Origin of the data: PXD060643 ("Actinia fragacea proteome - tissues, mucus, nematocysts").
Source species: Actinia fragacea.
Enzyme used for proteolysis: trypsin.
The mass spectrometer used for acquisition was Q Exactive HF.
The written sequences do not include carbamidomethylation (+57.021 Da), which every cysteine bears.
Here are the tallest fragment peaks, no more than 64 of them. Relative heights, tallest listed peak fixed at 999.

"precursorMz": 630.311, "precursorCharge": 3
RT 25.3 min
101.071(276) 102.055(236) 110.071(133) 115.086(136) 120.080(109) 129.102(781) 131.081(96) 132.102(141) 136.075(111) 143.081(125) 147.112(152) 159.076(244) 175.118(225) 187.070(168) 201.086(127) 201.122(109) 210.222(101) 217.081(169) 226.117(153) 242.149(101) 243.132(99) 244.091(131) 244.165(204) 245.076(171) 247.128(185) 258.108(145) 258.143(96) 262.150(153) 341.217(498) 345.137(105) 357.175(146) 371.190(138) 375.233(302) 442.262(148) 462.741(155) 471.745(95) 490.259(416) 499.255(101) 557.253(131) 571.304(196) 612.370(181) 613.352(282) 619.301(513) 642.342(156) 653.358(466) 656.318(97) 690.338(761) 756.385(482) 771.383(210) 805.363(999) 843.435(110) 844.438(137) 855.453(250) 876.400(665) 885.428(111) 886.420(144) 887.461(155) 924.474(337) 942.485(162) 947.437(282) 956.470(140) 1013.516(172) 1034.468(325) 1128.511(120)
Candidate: KAPQTSE(+14.02)VSAADAEDISR 80%
Annotation: Q immonium at 101.071, E immonium at 102.055, int(AA-CO) at 115.086, int(SA-CO) at 131.081, int(AA) at 143.081, int(SA) at 159.076, y1 at 175.118, int(AD) at 187.070, int(AE) at 201.086, int(IS) at 201.122, int(ED-CO) at 217.081, int(PQ) at 226.117, int(E(+14.02)V) at 243.132, int(ED) at 245.076, int(AAD) at 258.108, int(VSA) at 258.143, y2 at 262.150, int(SAAD) at 345.137, y3 at 375.233, b9-H2O++ at 462.741, b9++ at 471.745, y4 at 490.259, int(PQTSE(+14.02)) at 557.253, y5 at 619.301, int(PQTSE(+14.02)V) at 656.318, y6 at 690.338, b7 at 756.385, y7 at 805.363, b8 at 855.453, y8 at 876.400, b9-H2O at 924.474, b9 at 942.485, y9 at 947.437, b10 at 1013.516, y10 at 1034.468